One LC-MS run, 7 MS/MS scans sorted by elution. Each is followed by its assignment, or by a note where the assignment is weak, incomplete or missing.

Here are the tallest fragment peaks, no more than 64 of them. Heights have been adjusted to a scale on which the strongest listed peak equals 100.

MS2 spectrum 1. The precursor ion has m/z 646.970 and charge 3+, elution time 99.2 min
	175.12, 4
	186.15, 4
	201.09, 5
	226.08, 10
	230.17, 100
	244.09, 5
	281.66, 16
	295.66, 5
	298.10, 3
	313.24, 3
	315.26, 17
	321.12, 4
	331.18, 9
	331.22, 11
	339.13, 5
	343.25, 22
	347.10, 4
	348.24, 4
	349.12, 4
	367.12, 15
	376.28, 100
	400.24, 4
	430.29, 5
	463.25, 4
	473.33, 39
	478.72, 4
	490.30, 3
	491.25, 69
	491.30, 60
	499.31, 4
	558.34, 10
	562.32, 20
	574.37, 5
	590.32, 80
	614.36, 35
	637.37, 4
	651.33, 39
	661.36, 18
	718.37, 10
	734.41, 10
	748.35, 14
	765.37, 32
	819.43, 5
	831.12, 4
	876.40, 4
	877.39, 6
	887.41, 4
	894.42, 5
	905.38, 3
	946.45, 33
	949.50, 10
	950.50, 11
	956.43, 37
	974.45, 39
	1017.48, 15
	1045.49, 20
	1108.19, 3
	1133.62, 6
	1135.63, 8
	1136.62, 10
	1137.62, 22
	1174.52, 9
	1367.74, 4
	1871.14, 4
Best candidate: [TMT6plex]-TC[Carbamidomethyl]VAD[Dehydrated]ESAENC[Carbamidomethyl]DK[TMT6plex]
Assignment confidence: weak
Other contenders: [TMT6plex]-TC[Carbamidomethyl]VADE[Dehydrated]SAENC[Carbamidomethyl]DK[TMT6plex] (very weak)
Too few site-determining ions to place the modification firmly.
Assignments for the first candidate:
201.09 int. AE
226.08 int. EN-18
230.17 cleaved tag
244.09 int. EN
298.10 int. AD[Dehydrated]E
331.22 b1
376.28 y1
463.25 a2
491.25 b2
491.30 y2
562.32 a3
590.32 b3
651.33 y3
661.36 b4
748.35 y4-17
765.37 y4
876.40 y5-18
877.39 y5-17
887.41 b6
894.42 y5
946.45 a7
956.43 b7-18
974.45 b7
1017.48 a8
1045.49 b8
1174.52 b9

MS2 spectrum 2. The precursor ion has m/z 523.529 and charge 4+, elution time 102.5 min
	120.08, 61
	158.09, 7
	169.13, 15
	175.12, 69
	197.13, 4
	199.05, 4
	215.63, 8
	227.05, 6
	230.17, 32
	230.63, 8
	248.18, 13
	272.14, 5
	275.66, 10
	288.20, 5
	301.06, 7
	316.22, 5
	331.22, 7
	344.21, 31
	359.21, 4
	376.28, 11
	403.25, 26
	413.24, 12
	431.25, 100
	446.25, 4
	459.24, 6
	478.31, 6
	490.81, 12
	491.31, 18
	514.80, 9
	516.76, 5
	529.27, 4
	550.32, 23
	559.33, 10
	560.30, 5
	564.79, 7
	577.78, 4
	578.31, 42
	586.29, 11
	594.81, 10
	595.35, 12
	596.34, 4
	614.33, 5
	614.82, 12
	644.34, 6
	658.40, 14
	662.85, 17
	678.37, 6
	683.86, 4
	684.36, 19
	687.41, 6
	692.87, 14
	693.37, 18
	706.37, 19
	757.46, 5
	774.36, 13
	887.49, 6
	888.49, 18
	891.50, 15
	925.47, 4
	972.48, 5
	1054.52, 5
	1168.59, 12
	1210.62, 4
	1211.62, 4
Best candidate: [TMT6plex]-NSFQPVNSLREEERR as its M+1 isotope
Assignment confidence: very strong
Assignments:
120.08 immonium F
158.09 y1-17
169.13 int. PV-28
175.12 y1
197.13 int. PV
230.17 cleaved tag
230.63 y3^2+
316.22 a1
331.22 y2
344.21 b1
403.25 a2
413.24 b2-18
431.25 b2
529.27 y8-17^2+
550.32 a3
560.30 b3-18
578.31 b3
586.29 y9-17^2+
594.81 y9^2+
644.34 y10^2+
678.37 a4
683.86 y11-18^2+
684.36 y11-17^2+
692.87 y11^2+
693.37 y11^2+ isotope
706.37 b4

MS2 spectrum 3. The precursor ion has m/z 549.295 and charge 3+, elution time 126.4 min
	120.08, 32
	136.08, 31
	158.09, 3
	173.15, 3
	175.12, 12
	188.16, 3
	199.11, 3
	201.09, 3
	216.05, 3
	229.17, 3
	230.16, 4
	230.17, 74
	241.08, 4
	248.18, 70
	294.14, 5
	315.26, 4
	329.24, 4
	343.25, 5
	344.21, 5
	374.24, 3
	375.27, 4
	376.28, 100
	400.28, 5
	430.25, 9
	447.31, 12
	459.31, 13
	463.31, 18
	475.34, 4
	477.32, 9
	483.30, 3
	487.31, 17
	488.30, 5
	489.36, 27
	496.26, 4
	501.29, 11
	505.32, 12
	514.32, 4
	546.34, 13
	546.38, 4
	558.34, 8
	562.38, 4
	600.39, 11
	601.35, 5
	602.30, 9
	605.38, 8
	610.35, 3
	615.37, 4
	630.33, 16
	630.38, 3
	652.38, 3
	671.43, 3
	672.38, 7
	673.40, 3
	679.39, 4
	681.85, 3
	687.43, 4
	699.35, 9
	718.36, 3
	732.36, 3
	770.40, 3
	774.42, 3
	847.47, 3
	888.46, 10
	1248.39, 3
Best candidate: [TMT6plex]-LGSAGGTDFSM[Oxidation]K[TMT6plex] as its M+1 isotope
Assignment confidence: strong
Assignments:
120.08 immonium F
230.17 cleaved tag
315.26 a1
343.25 b1
376.28 y1
400.28 b2
459.31 a3
487.31 b3
546.34 y3-64
558.34 b4
610.35 y3
615.37 b5
672.38 b6
888.46 b8

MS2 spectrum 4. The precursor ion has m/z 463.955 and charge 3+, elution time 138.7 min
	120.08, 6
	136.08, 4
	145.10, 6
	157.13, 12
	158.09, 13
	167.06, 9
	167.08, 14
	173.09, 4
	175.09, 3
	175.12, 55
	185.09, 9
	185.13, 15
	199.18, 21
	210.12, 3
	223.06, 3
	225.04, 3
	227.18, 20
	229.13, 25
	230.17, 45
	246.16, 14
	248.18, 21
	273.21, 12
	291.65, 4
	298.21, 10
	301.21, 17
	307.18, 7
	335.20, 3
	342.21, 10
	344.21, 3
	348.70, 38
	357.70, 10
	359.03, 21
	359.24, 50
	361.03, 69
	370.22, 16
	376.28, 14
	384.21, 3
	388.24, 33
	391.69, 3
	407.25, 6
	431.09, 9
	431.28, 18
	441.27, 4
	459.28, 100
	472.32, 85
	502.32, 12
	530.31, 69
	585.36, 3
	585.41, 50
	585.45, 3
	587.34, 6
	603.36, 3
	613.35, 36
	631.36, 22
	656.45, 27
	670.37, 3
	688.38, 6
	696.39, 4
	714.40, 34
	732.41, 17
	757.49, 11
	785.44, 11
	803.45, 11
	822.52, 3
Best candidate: [TMT6plex]-ASAATTAILIAR as its M+2 isotope
Assignment confidence: very strong
Assignments:
145.10 int. AT-28
157.13 int. AI-28
158.09 y1-17
173.09 int. AT
175.12 y1
185.13 int. AI
199.18 int. IL-28
227.18 int. IL
229.13 y2-17
230.17 cleaved tag
246.16 y2
273.21 a1
298.21 int. AIL
301.21 b1
342.21 y3-17
359.24 y3
388.24 b2
431.28 a3
441.27 b3-18
459.28 b3
472.32 y4
502.32 a4
530.31 b4
585.41 y5
603.36 a5
613.35 b5-18
631.36 b5
656.45 y6
714.40 b6-18
732.41 b6
757.49 y7
785.44 b7-18
803.45 b7

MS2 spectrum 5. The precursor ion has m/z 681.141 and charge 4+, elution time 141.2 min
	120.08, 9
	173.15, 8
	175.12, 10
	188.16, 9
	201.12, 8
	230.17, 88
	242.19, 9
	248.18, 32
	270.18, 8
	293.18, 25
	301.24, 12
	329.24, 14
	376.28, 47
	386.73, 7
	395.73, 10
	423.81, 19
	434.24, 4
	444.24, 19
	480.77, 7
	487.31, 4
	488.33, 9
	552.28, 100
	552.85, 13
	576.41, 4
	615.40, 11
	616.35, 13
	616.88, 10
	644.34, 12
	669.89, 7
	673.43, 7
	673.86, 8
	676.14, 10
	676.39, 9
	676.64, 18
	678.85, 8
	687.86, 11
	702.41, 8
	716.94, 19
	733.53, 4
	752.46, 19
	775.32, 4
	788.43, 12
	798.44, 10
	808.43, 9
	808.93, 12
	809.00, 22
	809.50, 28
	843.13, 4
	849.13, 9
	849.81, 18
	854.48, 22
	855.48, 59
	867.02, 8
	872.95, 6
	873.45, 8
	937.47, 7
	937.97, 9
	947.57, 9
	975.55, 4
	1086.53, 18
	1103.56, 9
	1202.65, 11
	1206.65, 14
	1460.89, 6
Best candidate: [TMT6plex]-VASERDTDIASLQEELK[TMT6plex]K[TMT6plex] as its M+2 isotope
Assignment confidence: very strong
Assignments:
201.12 int. SL
230.17 cleaved tag
301.24 a1
329.24 b1
376.28 y1
386.73 b5^2+
423.81 y3^2+
444.24 b6^2+
487.31 b3
488.33 y4^2+
552.28 b8^2+
552.85 y5^2+
616.35 b4
616.88 y6^2+
644.34 b10^2+
673.43 y7^2+
676.14 parent-18^4+
676.39 parent-17^4+
676.64 parent-17^4+ isotope
678.85 b11-18^2+
687.86 b11^2+
716.94 y8^2+
733.53 y2
752.46 y9^2+
808.43 b13^2+
808.93 b13^2+ isotope
809.00 y10^2+
809.50 y10^2+ isotope
872.95 b14^2+
873.45 b14^2+ isotope
937.47 b15^2+
937.97 b15^2+ isotope
1086.53 b8-17
1103.56 b8

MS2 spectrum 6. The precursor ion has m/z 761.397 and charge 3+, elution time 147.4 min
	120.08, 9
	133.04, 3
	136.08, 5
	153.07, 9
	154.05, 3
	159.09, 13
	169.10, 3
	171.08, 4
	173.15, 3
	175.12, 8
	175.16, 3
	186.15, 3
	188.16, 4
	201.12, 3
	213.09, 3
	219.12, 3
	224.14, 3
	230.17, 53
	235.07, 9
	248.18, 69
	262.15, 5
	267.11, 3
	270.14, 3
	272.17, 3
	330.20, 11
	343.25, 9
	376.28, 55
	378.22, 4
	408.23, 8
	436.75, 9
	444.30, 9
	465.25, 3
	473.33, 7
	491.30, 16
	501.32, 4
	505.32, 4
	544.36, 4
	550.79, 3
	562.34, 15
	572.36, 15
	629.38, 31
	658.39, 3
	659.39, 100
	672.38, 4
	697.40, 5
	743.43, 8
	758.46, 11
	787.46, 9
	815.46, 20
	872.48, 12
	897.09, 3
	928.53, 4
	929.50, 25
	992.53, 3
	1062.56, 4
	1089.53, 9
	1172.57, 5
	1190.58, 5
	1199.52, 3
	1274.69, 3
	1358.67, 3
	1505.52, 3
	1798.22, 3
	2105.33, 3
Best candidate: [TMT6plex]-LTGAGWGGC[Carbamidomethyl]TVSM[Oxidation]VPADK[TMT6plex] as its M+1 isotope
Assignment confidence: very strong
Assignments:
133.04 immonium C(cam)
159.09 immonium W
169.10 int. PA
201.12 int. TV
230.17 cleaved tag
235.07 int. SM[Oxidation]
330.20 y4^2+
343.25 b1
376.28 y1
444.30 b2
473.33 a3
491.30 y2
501.32 b3
544.36 a4
562.34 y3
572.36 b4
629.38 b5
659.39 y4
758.46 y5
787.46 a6
815.46 b6
872.48 b7
928.53 y7-64
929.50 b8
992.53 y7
1089.53 b9
1172.57 b10-18
1190.58 b10
1358.67 b12-18

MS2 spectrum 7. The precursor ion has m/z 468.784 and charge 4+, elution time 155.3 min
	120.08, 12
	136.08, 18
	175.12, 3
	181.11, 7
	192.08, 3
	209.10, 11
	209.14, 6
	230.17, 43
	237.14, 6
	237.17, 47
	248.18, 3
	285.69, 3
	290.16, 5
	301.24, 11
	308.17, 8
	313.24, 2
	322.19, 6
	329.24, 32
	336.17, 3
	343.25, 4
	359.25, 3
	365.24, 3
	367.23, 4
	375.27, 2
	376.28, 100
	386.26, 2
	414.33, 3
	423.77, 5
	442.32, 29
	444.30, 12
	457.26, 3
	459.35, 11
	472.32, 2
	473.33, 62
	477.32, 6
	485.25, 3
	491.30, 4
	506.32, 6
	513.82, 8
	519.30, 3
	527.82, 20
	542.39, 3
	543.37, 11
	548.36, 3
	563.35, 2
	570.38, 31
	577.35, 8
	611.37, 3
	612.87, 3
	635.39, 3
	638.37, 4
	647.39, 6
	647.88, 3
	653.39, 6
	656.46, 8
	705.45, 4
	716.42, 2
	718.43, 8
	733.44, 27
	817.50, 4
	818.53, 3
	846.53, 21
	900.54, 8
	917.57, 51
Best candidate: [TMT6plex]-VIQYLAHVASSPK[TMT6plex] as its M+1 isotope
Assignment confidence: very strong
Assignments:
136.08 immonium Y
181.11 int. AH-28
209.10 int. AH
209.14 int. HV-28
230.17 cleaved tag
237.14 int. HV
237.17 y2^2+
301.24 a1
308.17 int. AHV
322.19 int. LAH
329.24 b1
359.25 y1-17
376.28 y1
414.33 a2
442.32 b2
473.33 y2
485.25 int. YLAH
519.30 b7-17^2+
527.82 b7^2+
542.39 a3
570.38 b3
577.35 b8^2+
612.87 b9^2+
647.39 y4
705.45 a4
716.42 b4-17
718.43 y5
733.44 b4
817.50 y6
818.53 a5
846.53 b5
900.54 b6-17
917.57 b6

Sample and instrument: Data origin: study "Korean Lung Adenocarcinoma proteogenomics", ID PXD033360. Derived from Homo sapiens. Sample details: material: lung tissue; clinical group: never-smoker lung adenocarcinoma without EGFR or ALK alteration; extract: tryptic peptides, high-pH reversed-phase fraction, global proteome; fraction: 9. The peptides come from proteins digested with trypsin. Spectra were recorded on Q Exactive using HCD fragmentation.